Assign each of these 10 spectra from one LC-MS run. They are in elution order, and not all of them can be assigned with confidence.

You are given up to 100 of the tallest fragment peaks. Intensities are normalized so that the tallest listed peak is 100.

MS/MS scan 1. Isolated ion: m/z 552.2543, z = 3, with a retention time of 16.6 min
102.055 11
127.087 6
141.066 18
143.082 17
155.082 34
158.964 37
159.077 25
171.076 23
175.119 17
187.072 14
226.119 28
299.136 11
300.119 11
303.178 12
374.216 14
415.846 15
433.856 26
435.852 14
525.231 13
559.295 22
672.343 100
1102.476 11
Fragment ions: imm. E at 102.06, int. PG-CO at 127.09, int. P[Oxidation]G-CO at 143.08, int. PG at 155.08, a2 at 159.08, int. P[Oxidation]G at 171.08, y1 at 175.12, b2 at 187.07, int. GAP at 226.12, int. P[Oxidation]GQ at 299.14, b3 at 300.12, y3 at 303.18, y4 at 374.22, b6 at 525.23, y6 at 559.30, y7 at 672.34
Peptide call: GEP[Oxidation]GAPGENGTP[Oxidation]GQAGAR (very low, 30%); or GEPGAP[Oxidation]GENGTP[Oxidation]GQAGAR (very low, 10%)

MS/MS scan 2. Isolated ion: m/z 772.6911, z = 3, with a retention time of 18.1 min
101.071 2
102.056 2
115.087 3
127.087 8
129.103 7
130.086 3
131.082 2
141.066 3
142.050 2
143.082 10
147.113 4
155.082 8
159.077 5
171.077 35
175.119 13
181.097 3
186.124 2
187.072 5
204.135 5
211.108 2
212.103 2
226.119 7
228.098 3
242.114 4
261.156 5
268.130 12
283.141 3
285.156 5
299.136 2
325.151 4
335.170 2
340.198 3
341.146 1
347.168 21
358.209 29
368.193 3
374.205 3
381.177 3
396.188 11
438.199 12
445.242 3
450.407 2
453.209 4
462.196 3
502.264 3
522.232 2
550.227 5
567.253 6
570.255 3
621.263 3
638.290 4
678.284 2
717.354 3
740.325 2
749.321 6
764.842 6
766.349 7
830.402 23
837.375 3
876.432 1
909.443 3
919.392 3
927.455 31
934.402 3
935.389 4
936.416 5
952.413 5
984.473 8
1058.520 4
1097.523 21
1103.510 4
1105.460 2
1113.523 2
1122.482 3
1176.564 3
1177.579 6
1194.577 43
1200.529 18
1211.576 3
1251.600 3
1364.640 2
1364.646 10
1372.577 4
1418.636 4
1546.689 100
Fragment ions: imm. Q at 101.07, imm. E at 102.06, int. GP-CO at 127.09, y1-H2O at 129.10, y1-NH3 at 130.09, y3^2+ at 131.08, int. P[Oxidation]G-CO at 143.08, y1 at 147.11, int. GP at 155.08, a2 at 159.08, int. P[Oxidation]G at 171.08, y2-H2O at 186.12, b2 at 187.07, y2 at 204.14, int. PP[Oxidation] at 211.11, int. PGG at 212.10, int. PQ at 226.12, int. GAP[Oxidation] at 242.11, y3 at 261.16, int. P[Oxidation]GP at 268.13, int. GPQ at 283.14, int. GAP[Oxidation]G at 299.14, int. GPP[Oxidation]G at 325.15, y4-H2O at 340.20, y4 at 358.21, int. P[Oxidation]GPP[Oxidation] at 381.18, int. P[Oxidation]GPQ at 396.19, int. P[Oxidation]GPP[Oxidation]G at 438.20, y5 at 445.24, int. P[Oxidation]GPQG at 453.21, y6 at 502.26, int. P[Oxidation]GPQGN at 567.25, b7-H2O at 621.26, y9 at 717.35, y10 at 830.40, y11-H2O at 909.44, y11 at 927.46, b11-H2O at 934.40, b11-NH3 at 935.39, b11 at 952.41, y12 at 984.47, y13 at 1097.52, b13-NH3 at 1105.46, b13 at 1122.48, y14-H2O at 1176.56, y14 at 1194.58, y15 at 1251.60, y16 at 1364.65, b16-NH3 at 1372.58
Peptide call: GEP[Oxidation]GPQGNAGAP[Oxidation]GPP[Oxidation]GPP[Oxidation]GASGSPGGK (very low, 35%); or GEPGP[Oxidation]QGNAGAP[Oxidation]GPP[Oxidation]GPP[Oxidation]GASGSPGGK (very low, 30%)

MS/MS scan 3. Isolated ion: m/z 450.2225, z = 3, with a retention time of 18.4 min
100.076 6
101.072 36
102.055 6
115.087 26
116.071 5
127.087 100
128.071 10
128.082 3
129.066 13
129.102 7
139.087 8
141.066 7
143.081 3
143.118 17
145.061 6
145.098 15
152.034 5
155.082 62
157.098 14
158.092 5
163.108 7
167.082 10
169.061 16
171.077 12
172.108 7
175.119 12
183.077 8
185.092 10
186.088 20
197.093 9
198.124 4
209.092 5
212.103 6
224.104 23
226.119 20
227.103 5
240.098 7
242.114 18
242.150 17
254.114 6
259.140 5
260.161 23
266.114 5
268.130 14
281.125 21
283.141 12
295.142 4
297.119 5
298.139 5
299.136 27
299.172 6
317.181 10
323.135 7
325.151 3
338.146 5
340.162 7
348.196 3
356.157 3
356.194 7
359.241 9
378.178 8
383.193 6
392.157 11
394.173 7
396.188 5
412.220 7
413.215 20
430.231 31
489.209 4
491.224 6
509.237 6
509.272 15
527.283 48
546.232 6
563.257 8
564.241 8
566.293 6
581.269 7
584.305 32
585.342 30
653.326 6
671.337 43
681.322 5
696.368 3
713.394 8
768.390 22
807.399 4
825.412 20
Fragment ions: imm. Q at 101.07, a2 at 127.09, y1-H2O at 129.10, int. P[Oxidation]G-CO at 143.08, int. SG at 145.06, b2 at 155.08, int. PS-CO at 157.10, int. QG-CO at 158.09, int. PS-H2O at 167.08, int. P[Oxidation]G at 171.08, int. PS at 185.09, int. QG at 186.09, int. PQ-CO at 198.12, b3-H2O at 224.10, int. PQ at 226.12, b3 at 242.11, y2-H2O at 242.15, y2 at 260.16, int. GPP[Oxidation] at 268.13, b4-H2O at 281.13, int. GPQ at 283.14, b4 at 299.14, y3-H2O at 299.17, y3 at 317.18, int. GPP[Oxidation]G at 325.15, int. GPQG at 340.16, b5-H2O at 378.18, b5 at 396.19, y4-H2O at 412.22, y4 at 430.23, int. PSGPP[Oxidation]G at 509.24, y5 at 527.28, b7-H2O at 563.26, b7-NH3 at 564.24, b7 at 581.27, y6 at 584.31, y7-H2O at 653.33, y7 at 671.34, y8 at 768.39, y9-H2O at 807.40, y9 at 825.41
Peptide call: GPSGPQGPSGPP[Oxidation]GP[Oxidation]K (moderate, 75%)

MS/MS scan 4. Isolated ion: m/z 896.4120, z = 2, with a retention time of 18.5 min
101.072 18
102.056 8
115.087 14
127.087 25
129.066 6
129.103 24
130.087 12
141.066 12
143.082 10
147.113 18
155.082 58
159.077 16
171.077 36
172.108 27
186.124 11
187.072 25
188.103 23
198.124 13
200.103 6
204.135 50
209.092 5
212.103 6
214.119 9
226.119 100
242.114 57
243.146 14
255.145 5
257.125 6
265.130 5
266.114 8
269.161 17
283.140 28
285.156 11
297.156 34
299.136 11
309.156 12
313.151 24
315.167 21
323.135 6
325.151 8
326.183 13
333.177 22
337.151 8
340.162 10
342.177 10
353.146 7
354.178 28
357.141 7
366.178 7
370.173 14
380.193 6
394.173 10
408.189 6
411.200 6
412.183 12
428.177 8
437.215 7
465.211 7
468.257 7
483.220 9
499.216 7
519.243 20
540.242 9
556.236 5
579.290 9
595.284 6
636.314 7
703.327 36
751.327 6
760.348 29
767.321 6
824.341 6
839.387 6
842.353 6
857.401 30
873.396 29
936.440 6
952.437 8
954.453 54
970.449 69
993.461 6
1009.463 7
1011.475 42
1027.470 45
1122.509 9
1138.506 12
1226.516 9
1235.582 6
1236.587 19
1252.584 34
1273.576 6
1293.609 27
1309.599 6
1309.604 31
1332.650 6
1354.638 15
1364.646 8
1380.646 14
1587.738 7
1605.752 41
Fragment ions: imm. Q at 101.07, imm. E at 102.06, y1-H2O at 129.10, y1-NH3 at 130.09, y1 at 147.11, a2 at 159.08, y2-H2O at 186.12, b2 at 187.07, int. GAA at 200.10, y2 at 204.14, int. PGA at 226.12, int. GPS at 242.11, int. GAAG at 257.13, b3-H2O at 266.11, int. GPQ at 283.14, int. PGAA at 297.16, int. GPSG at 299.14, y3-H2O at 315.17, b4-H2O at 323.14, int. GPP[Oxidation]G at 325.15, y3 at 333.18, int. GPQG at 340.16, int. AGPQ at 354.18, int. PQGP at 380.19, b5-H2O at 394.17, b5 at 412.18, b6-H2O at 465.21, b6 at 483.22, y5 at 519.24, b7 at 540.24, y7 at 703.33, y8 at 760.35, y9 at 873.40, y10-H2O at 952.44, y10 at 970.45, y11-H2O at 1009.46, y11 at 1027.47, y12-NH3 at 1138.51, y13 at 1252.58, b15 at 1273.58, y14 at 1309.60, y15 at 1380.65, y18-H2O at 1587.74, y18 at 1605.75
Peptide call: GEPGAAGPQGPP[Oxidation]GPSGEEGK (low, 55%); or GEPGAAGPQGP[Oxidation]PGPSGEEGK (very low, 10%); or GEPGAAGP[Oxidation]QGPPGPSGEEGK (very low, 5%)

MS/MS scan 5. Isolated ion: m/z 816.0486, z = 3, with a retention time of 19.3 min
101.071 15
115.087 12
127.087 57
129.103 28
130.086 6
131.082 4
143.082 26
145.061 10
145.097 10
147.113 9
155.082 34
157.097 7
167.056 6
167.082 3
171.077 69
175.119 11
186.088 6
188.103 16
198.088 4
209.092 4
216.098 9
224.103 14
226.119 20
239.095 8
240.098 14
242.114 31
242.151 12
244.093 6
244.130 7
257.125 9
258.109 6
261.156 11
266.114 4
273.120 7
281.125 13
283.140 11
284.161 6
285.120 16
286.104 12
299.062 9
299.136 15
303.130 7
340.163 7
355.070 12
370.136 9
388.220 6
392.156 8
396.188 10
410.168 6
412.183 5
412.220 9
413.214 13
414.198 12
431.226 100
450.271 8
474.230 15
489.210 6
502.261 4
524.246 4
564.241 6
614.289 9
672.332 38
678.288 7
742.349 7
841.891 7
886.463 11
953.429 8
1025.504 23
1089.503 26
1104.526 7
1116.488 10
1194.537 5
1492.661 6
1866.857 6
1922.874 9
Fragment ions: imm. Q at 101.07, a2 at 127.09, y1-H2O at 129.10, y1-NH3 at 130.09, y2^2+ at 131.08, int. P[Oxidation]G-CO at 143.08, int. SG at 145.06, y1 at 147.11, b2 at 155.08, int. P[Oxidation]G at 171.08, int. QG at 186.09, b3-H2O at 224.10, int. PQ at 226.12, b3 at 242.11, int. P[Oxidation]K at 242.15, y2-NH3 at 244.13, y2 at 261.16, b4-H2O at 281.13, int. GPQ at 283.14, int. P[Oxidation]GN at 285.12, b4 at 299.14, int. GPQG at 340.16, b5 at 396.19, int. P[Oxidation]GAP[Oxidation]G at 412.18, int. P[Oxidation]GP[Oxidation]K at 412.22, y4-H2O at 413.21, y4-NH3 at 414.20, y4 at 431.23, y5 at 502.26, b6 at 524.25, b7-NH3 at 564.24, y13-NH3^2+ at 614.29, y7 at 672.33, b17-H2O^2+ at 742.35, y21-NH3^2+ at 953.43, b13 at 1089.50, y12 at 1116.49, y21 at 1922.87
Peptide call: GPSGPQGPSGPP[Oxidation]GP[Oxidation]KGNSGEP[Oxidation]GAP[Oxidation]GNK (very low, 15%); or GPSGPQGPSGP[Oxidation]P[Oxidation]GPKGNSGEP[Oxidation]GAP[Oxidation]GNK (very low, 10%); or GPSGPQGP[Oxidation]SGPP[Oxidation]GPKGNSGEP[Oxidation]GAP[Oxidation]GNK (very low, 10%)

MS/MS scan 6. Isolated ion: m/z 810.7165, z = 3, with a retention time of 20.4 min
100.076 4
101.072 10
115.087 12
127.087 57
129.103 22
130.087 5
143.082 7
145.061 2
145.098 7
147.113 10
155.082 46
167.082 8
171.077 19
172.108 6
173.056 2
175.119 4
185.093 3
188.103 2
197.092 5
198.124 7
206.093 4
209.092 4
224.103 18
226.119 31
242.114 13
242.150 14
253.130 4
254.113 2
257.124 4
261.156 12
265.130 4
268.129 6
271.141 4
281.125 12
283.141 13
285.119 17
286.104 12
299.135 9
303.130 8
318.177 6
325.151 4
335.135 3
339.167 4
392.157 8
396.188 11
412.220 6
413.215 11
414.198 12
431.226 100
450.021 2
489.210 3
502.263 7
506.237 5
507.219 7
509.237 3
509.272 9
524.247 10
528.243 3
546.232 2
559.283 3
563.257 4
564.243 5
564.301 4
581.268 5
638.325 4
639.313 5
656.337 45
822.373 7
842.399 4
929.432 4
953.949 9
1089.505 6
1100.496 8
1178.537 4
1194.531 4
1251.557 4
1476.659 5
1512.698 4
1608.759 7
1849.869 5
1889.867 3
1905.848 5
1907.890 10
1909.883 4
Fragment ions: imm. Q at 101.07, a2 at 127.09, y1-H2O at 129.10, y1-NH3 at 130.09, int. P[Oxidation]G-CO at 143.08, int. SG at 145.06, y1 at 147.11, b2 at 155.08, int. PS-H2O at 167.08, int. P[Oxidation]G at 171.08, int. PS at 185.09, int. PQ-CO at 198.12, b3-H2O at 224.10, int. PQ at 226.12, b3 at 242.11, int. P[Oxidation]K at 242.15, y2 at 261.16, int. GPP[Oxidation] at 268.13, a4 at 271.14, b4-H2O at 281.13, int. GPQ at 283.14, int. P[Oxidation]GN at 285.12, b4 at 299.14, y3 at 318.18, int. GPP[Oxidation]G at 325.15, int. PSGP at 339.17, b5 at 396.19, int. P[Oxidation]GP[Oxidation]K at 412.22, y4-H2O at 413.22, y4-NH3 at 414.20, y4 at 431.23, y5 at 502.26, b6-H2O at 506.24, b6-NH3 at 507.22, int. PSGPP[Oxidation]G at 509.24, int. PP[Oxidation]GP[Oxidation]K at 509.27, b6 at 524.25, y6 at 559.28, b7-H2O at 563.26, b7-NH3 at 564.24, b7 at 581.27, y7-NH3 at 639.31, y7 at 656.34, b10 at 822.37, y9 at 842.40, y10 at 929.43, y21^2+ at 953.95, b13 at 1089.51, y12 at 1100.50, y26-NH3^2+ at 1178.54, y17 at 1608.76, y20 at 1849.87, y21-NH3 at 1889.87
Peptide call: GPSGPQGPSGPP[Oxidation]GP[Oxidation]KGNSGEPGAP[Oxidation]GNK (low, 45%); or GPSGPQGPSGP[Oxidation]P[Oxidation]GPKGNSGEPGAP[Oxidation]GNK (very low, 25%)

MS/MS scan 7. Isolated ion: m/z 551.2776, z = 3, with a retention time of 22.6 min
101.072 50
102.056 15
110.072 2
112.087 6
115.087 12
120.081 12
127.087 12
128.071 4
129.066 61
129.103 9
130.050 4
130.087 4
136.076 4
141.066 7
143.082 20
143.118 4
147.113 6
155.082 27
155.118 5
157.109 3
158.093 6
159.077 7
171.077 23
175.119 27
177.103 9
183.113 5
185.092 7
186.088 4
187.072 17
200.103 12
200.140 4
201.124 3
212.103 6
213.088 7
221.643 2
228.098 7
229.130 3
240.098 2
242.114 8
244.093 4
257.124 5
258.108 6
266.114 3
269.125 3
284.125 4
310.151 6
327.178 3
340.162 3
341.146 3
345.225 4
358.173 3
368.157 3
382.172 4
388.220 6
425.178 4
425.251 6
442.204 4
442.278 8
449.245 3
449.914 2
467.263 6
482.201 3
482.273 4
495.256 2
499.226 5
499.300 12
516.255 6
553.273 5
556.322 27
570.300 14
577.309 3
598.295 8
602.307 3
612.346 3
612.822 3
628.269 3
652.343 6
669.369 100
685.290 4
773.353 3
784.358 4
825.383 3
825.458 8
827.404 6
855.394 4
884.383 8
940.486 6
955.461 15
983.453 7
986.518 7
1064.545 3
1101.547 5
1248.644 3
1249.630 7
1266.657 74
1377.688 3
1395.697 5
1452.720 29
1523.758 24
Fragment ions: a2 at 101.07, imm. E at 102.06, imm. R-NH3 at 112.09, int. AA-CO at 115.09, int. GP-CO at 127.09, b2 at 129.07, int. AA at 143.08, int. GP at 155.08, y1-H2O at 157.11, y1-NH3 at 158.09, int. GE-CO at 159.08, int. P[Oxidation]G at 171.08, y1 at 175.12, int. GE at 187.07, b3 at 200.10, int. GGP at 212.10, y4^2+ at 221.64, int. P[Oxidation]GG at 228.10, a4 at 229.13, int. AGE-H2O at 240.10, b4 at 257.12, int. AGE at 258.11, int. GGPG at 269.13, int. P[Oxidation]GR at 327.18, y3 at 345.23, b5-H2O at 368.16, int. P[Oxidation]GGPG at 382.17, y4-NH3 at 425.25, int. P[Oxidation]GRD at 442.20, y4 at 442.28, y5-NH3 at 482.27, int. P[Oxidation]GGPGI at 495.26, int. P[Oxidation]GRDG at 499.23, y5 at 499.30, y6 at 556.32, y12^2+ at 577.31, int. P[Oxidation]GRDGV at 598.30, y7-NH3 at 652.34, y7 at 669.37, y9 at 825.46, b10 at 884.38, y10 at 940.49, a11 at 955.46, b11 at 983.45, y13-H2O at 1248.64, y13-NH3 at 1249.63, y13 at 1266.66, y14-H2O at 1377.69, y14 at 1395.70, y15 at 1452.72, y16 at 1523.76
Peptide call: GAAGEP[Oxidation]GRDGVP[Oxidation]GGPGIR (high, 90%)
Chemical formula: C67H110N24O25
Monoisotopic mass: 1650.8074 Da
Error: +2.2 ppm
Backbone bonds with an ion: 14 of 17
Source protein: Collagen type III alpha 1 chain (COL3A1, A0A9L0T3T3)

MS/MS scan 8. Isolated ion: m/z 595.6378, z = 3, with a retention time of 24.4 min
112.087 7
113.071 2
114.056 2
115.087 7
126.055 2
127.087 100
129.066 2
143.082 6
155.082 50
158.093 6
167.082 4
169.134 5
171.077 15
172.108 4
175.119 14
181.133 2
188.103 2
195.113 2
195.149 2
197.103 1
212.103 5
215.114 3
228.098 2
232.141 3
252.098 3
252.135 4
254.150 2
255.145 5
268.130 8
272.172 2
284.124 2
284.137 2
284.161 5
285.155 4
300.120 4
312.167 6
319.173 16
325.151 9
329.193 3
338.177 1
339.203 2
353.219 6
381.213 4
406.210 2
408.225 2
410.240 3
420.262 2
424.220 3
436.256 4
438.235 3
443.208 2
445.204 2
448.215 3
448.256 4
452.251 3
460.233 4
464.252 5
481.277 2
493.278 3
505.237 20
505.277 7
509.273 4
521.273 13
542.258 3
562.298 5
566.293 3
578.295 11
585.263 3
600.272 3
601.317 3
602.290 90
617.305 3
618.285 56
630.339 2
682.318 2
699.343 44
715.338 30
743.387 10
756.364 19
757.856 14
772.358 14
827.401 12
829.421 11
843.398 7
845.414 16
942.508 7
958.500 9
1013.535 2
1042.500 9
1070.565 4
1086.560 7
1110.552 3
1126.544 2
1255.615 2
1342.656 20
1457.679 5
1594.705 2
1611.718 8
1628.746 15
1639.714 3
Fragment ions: imm. R-NH3 at 112.09, a2 at 127.09, int. AG at 129.07, int. P[Oxidation]G-CO at 143.08, b2 at 155.08, y1-NH3 at 158.09, int. P[Oxidation]G at 171.08, y1 at 175.12, int. PP at 195.11, y2-NH3 at 215.11, y2 at 232.14, int. GPP at 252.14, int. GPV at 254.15, b3 at 268.13, int. PGE at 284.12, int. P[Oxidation]GL at 284.16, y3 at 319.17, b4 at 325.15, int. LAGP at 339.20, int. PP[Oxidation]GL at 381.21, int. P[Oxidation]GPVG at 424.22, y4 at 448.22, int. PP[Oxidation]GLA at 452.25, int. PP[Oxidation]GPV at 464.25, a6 at 493.28, y5 at 505.24, int. PP[Oxidation]GLAG at 509.27, b6 at 521.27, b7 at 578.30, y6-NH3 at 585.26, y6 at 602.29, y7-NH3 at 682.32, y7 at 699.34, y8 at 756.36, y9 at 827.40, b10 at 845.41, b11 at 958.50, b13 at 1086.56, y12 at 1110.55
Peptide call: GPP[Oxidation]GPVGPP[Oxidation]GLAGPPGESGR (low, 55%); or GP[Oxidation]PGPVGPP[Oxidation]GLAGPPGESGR (very low, 5%); or GPP[Oxidation]GPVGPPGLAGPP[Oxidation]GESGR (very low, 5%)

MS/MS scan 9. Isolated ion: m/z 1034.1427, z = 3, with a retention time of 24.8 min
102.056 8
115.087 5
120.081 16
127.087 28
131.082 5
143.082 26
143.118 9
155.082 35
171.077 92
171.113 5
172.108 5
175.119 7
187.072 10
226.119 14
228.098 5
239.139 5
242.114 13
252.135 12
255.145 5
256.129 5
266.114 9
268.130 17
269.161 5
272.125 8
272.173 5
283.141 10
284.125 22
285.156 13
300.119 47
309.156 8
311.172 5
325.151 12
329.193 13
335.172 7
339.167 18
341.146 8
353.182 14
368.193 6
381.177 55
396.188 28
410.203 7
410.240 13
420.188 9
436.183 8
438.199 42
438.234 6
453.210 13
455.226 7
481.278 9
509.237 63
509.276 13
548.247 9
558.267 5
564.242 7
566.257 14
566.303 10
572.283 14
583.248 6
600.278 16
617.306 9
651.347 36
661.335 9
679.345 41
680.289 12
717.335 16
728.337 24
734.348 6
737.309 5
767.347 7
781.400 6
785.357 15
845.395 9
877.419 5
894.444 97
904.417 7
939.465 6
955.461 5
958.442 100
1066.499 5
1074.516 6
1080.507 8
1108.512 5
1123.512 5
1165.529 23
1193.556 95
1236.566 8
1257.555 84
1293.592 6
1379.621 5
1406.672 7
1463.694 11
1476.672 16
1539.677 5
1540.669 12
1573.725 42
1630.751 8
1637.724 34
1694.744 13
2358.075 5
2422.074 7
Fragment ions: imm. E at 102.06, imm. F at 120.08, a2 at 143.12, b2 at 171.11, y1 at 175.12, int. P[Oxidation]GA at 242.11, int. GPP at 252.14, y2-NH3 at 255.15, int. PGE-H2O at 266.11, int. P[Oxidation]GP at 268.13, y2 at 272.17, int. GPQ at 283.14, int. PGE at 284.13, int. GEP[Oxidation] at 300.12, int. GPPG at 309.16, int. GPP[Oxidation]G at 325.15, y3 at 329.19, int. PP[Oxidation]GA at 339.17, int. P[Oxidation]GPP[Oxidation] at 381.18, int. P[Oxidation]GPQ at 396.19, a5 at 410.24, int. P[Oxidation]GPP[Oxidation]G at 438.20, b5 at 438.23, int. P[Oxidation]GPQG at 453.21, int. P[Oxidation]GPP[Oxidation]GA at 509.24, int. PQGFQ at 558.27, y12-NH3^2+ at 564.24, int. P[Oxidation]GPQGF at 600.28, a8 at 651.35, b8-H2O at 661.34, b8 at 679.35, y7 at 717.34, y9 at 845.40, y10 at 958.44, b12 at 1074.52, y13 at 1257.56, b15 at 1406.67, b16 at 1463.69, y16 at 1540.67, y17 at 1637.72, y18 at 1694.74, y25 at 2422.07
Peptide call: GLP[Oxidation]GPP[Oxidation]GAP[Oxidation]GPQGFQGPPGEP[Oxidation]GEP[Oxidation]GASGP[Oxidation]MGPR (very low, 20%); or GLP[Oxidation]GPP[Oxidation]GAP[Oxidation]GPQGFQGPPGEP[Oxidation]GEP[Oxidation]GASGPM[Oxidation]GPR (very low, 15%)

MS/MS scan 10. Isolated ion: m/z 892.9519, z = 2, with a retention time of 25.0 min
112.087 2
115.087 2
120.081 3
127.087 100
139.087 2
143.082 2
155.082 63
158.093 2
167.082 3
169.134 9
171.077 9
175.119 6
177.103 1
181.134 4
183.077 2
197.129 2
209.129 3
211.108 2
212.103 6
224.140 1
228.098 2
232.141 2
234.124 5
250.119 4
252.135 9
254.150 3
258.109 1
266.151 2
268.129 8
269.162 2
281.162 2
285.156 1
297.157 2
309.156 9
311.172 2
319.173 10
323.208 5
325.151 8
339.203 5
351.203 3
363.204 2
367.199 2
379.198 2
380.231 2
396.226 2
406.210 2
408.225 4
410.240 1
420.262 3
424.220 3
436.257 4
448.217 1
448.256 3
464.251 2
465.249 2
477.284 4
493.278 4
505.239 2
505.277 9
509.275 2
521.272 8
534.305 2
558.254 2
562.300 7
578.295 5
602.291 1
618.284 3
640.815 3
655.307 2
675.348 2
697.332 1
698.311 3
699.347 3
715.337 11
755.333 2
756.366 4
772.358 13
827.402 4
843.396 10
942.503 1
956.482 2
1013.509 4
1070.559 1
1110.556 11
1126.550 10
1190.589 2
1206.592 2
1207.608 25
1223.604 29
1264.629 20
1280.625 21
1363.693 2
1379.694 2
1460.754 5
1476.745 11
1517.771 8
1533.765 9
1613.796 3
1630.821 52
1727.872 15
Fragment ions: imm. R-NH3 at 112.09, a2 at 127.09, int. P[Oxidation]G-CO at 143.08, b2 at 155.08, y1-NH3 at 158.09, int. PV-CO at 169.13, int. P[Oxidation]G at 171.08, y1 at 175.12, int. PV at 197.13, int. PP[Oxidation] at 211.11, a3 at 224.14, y2 at 232.14, b3-H2O at 234.12, b3 at 252.14, int. GPV at 254.15, int. GPP[Oxidation] at 268.13, a4 at 281.16, b4 at 309.16, int. GPVG at 311.17, y3 at 319.17, int. GPP[Oxidation]G at 325.15, int. LAGP at 339.20, int. PGPV at 351.20, int. VGPP[Oxidation] at 367.20, b5 at 406.21, int. PGPVG at 408.23, y4 at 448.22, int. PPGPV at 448.26, int. PVGPP[Oxidation] at 464.25, a6 at 477.28, y5 at 505.24, b6 at 505.28, int. PP[Oxidation]GLAG at 509.28, int. PVGPP[Oxidation]G at 521.27, a7 at 534.31, b7 at 562.30, y6 at 618.28, y14^2+ at 640.82, y7-H2O at 697.33, y7-NH3 at 698.31, y7 at 715.34, y8-NH3 at 755.33, y8 at 772.36, y9 at 843.40, b11 at 942.50, y10 at 956.48, y11 at 1013.51, b13 at 1070.56, y12 at 1126.55, y13 at 1223.60, y14 at 1280.63, y15 at 1379.69, y16 at 1476.75, y17 at 1533.77, y18-NH3 at 1613.80, y18 at 1630.82, y19 at 1727.87
Peptide call: GPPGPVGPP[Oxidation]GLAGPP[Oxidation]GESGR (low, 40%); or GPPGPVGP[Oxidation]PGLAGPP[Oxidation]GESGR (very low, 20%); or GPP[Oxidation]GPVGPPGLAGPP[Oxidation]GESGR (very low, 5%)

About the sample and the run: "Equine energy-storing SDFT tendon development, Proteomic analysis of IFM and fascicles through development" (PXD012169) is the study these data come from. The sample was prepared from Equus caballus. Conditions of this sample: material: superficial digital flexor tendon interfascicular matrix. Digestion enzyme: trypsin. Tandem mass spectra were obtained on Q Exactive.